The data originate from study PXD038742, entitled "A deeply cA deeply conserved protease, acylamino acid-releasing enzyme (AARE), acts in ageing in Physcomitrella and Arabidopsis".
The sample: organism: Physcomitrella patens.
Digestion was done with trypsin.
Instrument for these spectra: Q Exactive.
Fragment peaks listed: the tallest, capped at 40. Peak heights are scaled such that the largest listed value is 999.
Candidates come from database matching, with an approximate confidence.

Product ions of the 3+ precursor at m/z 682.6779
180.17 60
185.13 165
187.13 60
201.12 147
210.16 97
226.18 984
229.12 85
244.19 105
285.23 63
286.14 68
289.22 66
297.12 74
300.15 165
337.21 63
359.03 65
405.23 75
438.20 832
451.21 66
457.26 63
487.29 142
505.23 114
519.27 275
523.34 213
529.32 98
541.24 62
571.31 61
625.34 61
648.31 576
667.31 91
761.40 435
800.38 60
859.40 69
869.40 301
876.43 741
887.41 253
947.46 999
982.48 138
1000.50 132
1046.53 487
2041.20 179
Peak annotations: 405.23 y3+, 519.27 y4+, 648.31 y5+, 761.40 y6+, 876.43 y7+, 947.46 y8+, 1046.53 y9+, 185.13 b2+, 800.38 b8+, 887.41 b9+, 1000.50 b10+, 859.40 y7-NH3+, 571.31 y10-H2O++, 869.40 b9-H2O+, 982.48 b10-H2O+, 201.12 internal SI, 229.12 internal VE, 286.14 internal VEG
Best hit: IAVEGQSDSIVADIENMVR [almost certain, 99%]
Molecular formula: C85H144N24O32S
Calculated mass: 2045.0099 Da
Bonds covered: 10 of 18
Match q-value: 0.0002
Stretches of unproven order: I1-A2, V3-D8, M17-R19